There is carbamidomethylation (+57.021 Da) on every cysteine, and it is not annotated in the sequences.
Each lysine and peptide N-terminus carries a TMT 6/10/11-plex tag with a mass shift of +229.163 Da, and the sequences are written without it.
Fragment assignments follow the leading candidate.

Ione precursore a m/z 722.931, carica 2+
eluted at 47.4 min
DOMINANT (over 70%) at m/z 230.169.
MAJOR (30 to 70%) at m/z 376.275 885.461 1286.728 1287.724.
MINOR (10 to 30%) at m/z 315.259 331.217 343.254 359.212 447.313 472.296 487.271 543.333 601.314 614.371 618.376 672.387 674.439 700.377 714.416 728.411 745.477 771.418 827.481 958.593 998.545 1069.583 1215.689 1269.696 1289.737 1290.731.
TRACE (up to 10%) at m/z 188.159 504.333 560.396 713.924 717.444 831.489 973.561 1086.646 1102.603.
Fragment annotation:
y1 376.28
y2 447.31
y3 560.40
y4 674.44
y5 745.48
y8 958.59
y9 1086.65
b1 359.21
b2 487.27
b4 601.31
b5 700.38
b6 771.42
b7 885.46
b8 998.55
b9 1069.58
a1 331.22
a5 672.39
parent-18^2+ 713.92
parent-17^2+ 714.42
whole tag 230.17
Possible peptides:
* EQGGVANIAK (0.99)
PTMs: only the fixed ones; Formula: C57[13C]8H111N15[15N]2O19; Share of listed intensity explained: 55%; Cleavages seen: 8 of 9; Protein: Uridine 5'-monophosphate synthase (r-l, Q01637); Protein positions: 157-166; Taxon: Drosophila melanogaster

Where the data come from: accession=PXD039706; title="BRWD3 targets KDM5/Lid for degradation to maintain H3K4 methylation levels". This sample is of Drosophila melanogaster origin. Proteolytic enzyme: trypsin. Which instrument and fragmentation? Orbitrap Fusion and HCD.